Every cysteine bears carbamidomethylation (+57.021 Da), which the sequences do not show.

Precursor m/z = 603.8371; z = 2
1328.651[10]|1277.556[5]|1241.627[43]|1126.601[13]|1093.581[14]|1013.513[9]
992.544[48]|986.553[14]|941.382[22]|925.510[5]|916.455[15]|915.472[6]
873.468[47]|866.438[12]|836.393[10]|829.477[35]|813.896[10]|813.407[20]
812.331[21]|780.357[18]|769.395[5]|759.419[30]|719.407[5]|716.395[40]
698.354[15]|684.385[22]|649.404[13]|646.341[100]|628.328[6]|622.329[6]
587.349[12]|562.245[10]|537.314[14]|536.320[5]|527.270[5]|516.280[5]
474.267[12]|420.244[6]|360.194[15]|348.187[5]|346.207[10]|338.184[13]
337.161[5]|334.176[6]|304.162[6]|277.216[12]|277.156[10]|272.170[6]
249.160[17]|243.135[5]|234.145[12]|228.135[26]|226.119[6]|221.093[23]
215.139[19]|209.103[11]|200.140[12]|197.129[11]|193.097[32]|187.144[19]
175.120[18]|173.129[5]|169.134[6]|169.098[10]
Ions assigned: {"a2+": 187.144, "b2-H2O+": 197.129, "b2+": 215.139, "y3+": 346.207, "b3-H2O+": 360.194, "y4+": 474.267, "y5+": 587.349, "y6+": 716.395, "y7+": 829.477, "b8-NH3+": 915.472, "y8+": 992.544, "y9+": 1093.581}
Peptide: LTYLELQAQK [almost certain, 99%]
Modifications: none
Chemical formula: C55H91N13O17
Error: -4.9 ppm
Share of listed intensity explained: 24%
Measured neutral mass: 1205.660 Da
Stretches of unproven order: A8-K10

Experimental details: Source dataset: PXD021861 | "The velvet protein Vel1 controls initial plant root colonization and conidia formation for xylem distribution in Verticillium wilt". The origin of the sample is Verticillium dahliae JR2. Recorded for this sample: strain: JR2; material: mycelium; medium: potato dextrose medium; time: 72 h growth; extract: GFP-Trap affinity pull-down. Digestion of the proteins employed trypsin. The instrument was Q Exactive HF. The peak lists were processed by MaxQuant, which moves fragments of known charge to their 1+ m/z.